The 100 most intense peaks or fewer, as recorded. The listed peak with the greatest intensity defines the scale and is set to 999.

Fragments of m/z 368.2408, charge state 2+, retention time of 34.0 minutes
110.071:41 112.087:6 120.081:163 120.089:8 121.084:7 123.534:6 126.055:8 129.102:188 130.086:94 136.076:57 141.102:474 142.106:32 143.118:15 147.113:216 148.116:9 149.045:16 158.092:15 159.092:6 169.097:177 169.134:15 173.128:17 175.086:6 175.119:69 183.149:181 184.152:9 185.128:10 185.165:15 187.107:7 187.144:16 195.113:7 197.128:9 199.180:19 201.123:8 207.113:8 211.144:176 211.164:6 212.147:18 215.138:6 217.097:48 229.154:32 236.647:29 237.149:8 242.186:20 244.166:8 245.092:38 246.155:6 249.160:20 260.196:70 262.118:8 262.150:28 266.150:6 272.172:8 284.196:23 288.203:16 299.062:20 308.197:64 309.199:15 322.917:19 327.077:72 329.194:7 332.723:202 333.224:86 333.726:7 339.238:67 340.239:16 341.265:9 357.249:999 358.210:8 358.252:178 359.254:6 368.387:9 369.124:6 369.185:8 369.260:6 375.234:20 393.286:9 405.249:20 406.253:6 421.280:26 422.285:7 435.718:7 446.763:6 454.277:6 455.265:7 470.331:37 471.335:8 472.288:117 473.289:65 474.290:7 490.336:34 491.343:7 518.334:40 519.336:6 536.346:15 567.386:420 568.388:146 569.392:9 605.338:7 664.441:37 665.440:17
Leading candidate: APPIPLK (confidence 0.98)
Chemical formula: C36H62N8O8; Theoretical neutral mass: 734.4691 Da; Cleavages seen: 6 of 6; Measured neutral mass: 734.467 Da; Residues whose order the peaks leave open: none
Peaks accounted for:
ion	m/z
y1	147.113
y2	260.196
y3	357.249
y4	470.331
y5	567.386
y5(2+)	284.196
y6	664.441
y6(2+)	332.723
b2	169.097
b3	266.150
y1-18	129.102
y1-17	130.086
y2-18	242.186
y3-18	339.238
a2	141.102
internal-PI-28	183.149
internal-PP	195.113
internal-PI	211.144
internal-PPI	308.197
internal-PPIP	405.249
internal-PIPL	421.280
internal-PPIPL	518.334
a2 iso1	142.106
y1 iso1	148.116
internal-PI-28 iso1	184.152
internal-PI iso1	212.147
internal-PPI iso1	309.199
y6(2+) iso1	333.224
y6(2+) iso2	333.726
y3-18 iso1	340.239
y3 iso1	358.252
y3 iso2	359.254
internal-PPIP iso1	406.253
internal-PIPL iso1	422.285
y4 iso1	471.335
internal-PPIPL iso1	519.336
y5 iso1	568.388
y5 iso2	569.392
y6 iso1	665.440

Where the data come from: Material from Homo sapiens was analysed. Proteins were proteolysed with trypsin. Precursor fragmentation: HCD.